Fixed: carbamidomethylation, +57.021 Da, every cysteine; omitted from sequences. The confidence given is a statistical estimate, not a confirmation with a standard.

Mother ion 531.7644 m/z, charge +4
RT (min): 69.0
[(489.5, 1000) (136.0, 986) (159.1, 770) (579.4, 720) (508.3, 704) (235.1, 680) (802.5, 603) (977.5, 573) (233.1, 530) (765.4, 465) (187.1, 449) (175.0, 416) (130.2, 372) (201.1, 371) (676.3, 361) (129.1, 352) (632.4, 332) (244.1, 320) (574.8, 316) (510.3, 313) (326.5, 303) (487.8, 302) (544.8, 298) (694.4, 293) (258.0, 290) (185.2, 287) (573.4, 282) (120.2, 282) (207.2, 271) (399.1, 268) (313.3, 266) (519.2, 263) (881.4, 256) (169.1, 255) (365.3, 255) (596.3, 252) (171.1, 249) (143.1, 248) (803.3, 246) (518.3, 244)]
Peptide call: DAGLASVAVYAEPDADAPHVR
Estimated probability: 0.90
Next best: none found
PTMs: none; Chemical formula: C92H142N26O32; Precursor error: +0.1 ppm; Share of listed intensity explained: 47%; Protein: Biotin-dependent acyl-coenzyme A carboxylase alpha3 subunit (accA3, I7G6G9); Position in protein: 30-50; Stretches of unproven order: D1-A2, L4-E12, P13-D14, P18-V20
Fragment assignments:
y1: 175.0
y4: 508.3
y5: 579.4
y6: 694.4
y7: 765.4
y9: 977.5
y9^2: 489.5
b2: 187.1
b3: 244.1
y10-H2O^2: 544.8
b2-H2O: 169.1
b7-H2O: 596.3
a2: 159.1
imm Y: 136.0

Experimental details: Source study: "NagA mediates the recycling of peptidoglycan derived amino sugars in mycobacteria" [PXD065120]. Sample origin: Mycolicibacterium smegmatis. Cells grown in 7H9 to OD600 0.8, lysed by lysozyme, bead-beating and sonication; proteins run briefly on SDS-PAGE, in-gel trypsin digestion; nanoLC on Orbitrap Fusion, HCD, label-free. Recorded for this sample: material: whole cells; medium: Middlebrook 7H9; time: mid-exponential phase (OD600 0.8); genotype: wild type. Proteins were subjected to digestion with trypsin. MS/MS acquired on Orbitrap Fusion. The fragment scans are low resolution (about ±0.5 m/z).